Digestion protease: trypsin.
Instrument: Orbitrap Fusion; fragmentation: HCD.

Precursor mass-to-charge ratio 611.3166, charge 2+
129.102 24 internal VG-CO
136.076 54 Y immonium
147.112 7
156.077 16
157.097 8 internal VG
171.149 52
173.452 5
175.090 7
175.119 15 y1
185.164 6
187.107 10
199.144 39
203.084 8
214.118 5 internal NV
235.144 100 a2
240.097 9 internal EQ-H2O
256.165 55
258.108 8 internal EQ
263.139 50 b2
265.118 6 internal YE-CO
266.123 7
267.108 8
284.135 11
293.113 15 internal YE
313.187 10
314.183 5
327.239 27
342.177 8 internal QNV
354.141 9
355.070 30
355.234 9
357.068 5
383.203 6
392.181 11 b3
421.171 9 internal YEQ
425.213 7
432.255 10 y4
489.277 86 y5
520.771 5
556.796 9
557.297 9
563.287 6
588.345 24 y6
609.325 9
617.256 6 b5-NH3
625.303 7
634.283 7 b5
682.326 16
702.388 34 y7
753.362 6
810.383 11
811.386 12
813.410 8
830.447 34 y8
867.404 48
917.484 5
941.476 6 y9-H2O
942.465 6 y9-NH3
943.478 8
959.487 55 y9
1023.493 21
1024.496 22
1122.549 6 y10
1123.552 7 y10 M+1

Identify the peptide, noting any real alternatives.
1) VYEQNVGGTVR (near certain, 99%)

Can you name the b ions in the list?
b2, b3 and b5.